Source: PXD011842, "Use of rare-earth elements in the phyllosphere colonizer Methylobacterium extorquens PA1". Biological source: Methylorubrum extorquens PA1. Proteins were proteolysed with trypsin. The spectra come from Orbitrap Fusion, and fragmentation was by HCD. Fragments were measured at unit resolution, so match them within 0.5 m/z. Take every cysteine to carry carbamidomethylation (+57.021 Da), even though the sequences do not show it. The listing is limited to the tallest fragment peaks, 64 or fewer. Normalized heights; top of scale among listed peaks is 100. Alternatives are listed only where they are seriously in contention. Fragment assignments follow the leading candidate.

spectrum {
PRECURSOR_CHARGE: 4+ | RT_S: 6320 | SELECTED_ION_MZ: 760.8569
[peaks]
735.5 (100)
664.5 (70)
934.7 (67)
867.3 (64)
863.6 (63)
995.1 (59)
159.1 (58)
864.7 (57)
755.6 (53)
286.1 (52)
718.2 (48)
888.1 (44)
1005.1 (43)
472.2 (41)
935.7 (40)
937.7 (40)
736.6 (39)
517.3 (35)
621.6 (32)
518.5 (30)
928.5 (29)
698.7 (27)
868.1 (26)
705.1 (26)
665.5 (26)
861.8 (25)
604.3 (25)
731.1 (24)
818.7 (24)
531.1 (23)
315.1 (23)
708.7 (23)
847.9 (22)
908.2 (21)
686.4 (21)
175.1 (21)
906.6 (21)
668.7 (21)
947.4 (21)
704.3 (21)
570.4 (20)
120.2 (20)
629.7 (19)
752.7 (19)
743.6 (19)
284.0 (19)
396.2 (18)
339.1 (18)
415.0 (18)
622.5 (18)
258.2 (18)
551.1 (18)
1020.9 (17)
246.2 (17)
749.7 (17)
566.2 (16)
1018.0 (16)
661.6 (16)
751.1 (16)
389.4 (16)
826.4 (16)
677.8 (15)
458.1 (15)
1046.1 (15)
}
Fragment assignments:
389.4 y3
517.3 y4
664.5 y5
735.5 y6
863.6 y7
934.7 y8
472.2 b4
947.4 b17(2+)
258.2 a3
120.2 imm. F
159.1 imm. W
665.5 y5 M+1
736.6 y6 M+1
935.7 y8 M+1
Proposed peptide: DGLWDAFNGYHMGQTAENVAQAFQLTR (90%)
Modifications: none
Chemical formula: C134H194N38O42S
Precursor mass error: +1.7 ppm
Share of listed intensity explained: 32%
Order taken from the database: D1-W4, D5-E17, N18-V19, L25-R27